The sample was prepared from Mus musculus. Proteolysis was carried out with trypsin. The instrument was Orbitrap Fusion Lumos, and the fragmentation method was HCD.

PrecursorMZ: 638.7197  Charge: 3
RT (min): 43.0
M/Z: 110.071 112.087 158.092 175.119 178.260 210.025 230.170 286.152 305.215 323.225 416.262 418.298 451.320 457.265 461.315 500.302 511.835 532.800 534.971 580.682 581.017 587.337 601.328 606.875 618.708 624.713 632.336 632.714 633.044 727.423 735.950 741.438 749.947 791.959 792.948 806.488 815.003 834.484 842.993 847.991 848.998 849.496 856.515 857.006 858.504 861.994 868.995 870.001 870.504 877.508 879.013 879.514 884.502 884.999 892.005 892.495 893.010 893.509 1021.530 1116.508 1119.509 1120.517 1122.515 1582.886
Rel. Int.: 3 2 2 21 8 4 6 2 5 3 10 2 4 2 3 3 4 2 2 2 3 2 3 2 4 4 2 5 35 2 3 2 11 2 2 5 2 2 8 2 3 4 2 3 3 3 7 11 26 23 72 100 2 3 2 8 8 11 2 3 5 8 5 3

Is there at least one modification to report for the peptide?
Yes, the peptide is modified: a TMTpro tag on the N-terminus and a TMTpro tag on K2.

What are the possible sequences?
1. (tmtpro)-RK(tmtpro)EFLSELQR	0.99

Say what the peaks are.
175.119 (y1), 416.262 (y3), 632.336 (y5), 892.495 (y7), 1021.530 (y8), 727.423 (y9 2+), 461.315 (b1), 511.835 (b3 2+), 749.947 (b7 2+), 806.488 (b8 2+), 158.092 (y1-NH3), 286.152 (y2-NH3), 741.438 (b7-NH3 2+), 632.714 (p-H2O 3+), 633.044 (p-NH3 3+), 112.087 (Imm-R-NH3), 305.215 (cleaved tag)

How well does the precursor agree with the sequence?
Using the theoretical m/z of 638.7187, one obtains an error of +1.5 ppm.

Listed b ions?
b1, b3, b7 and b8.

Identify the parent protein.
Septin-8 (Septin8, Q8CHH9), residues 330 to 339.

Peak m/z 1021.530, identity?
The peak at m/z 1021.530 is assigned to y8, which represents the last 8 residues (EFLSELQR), charge 1+.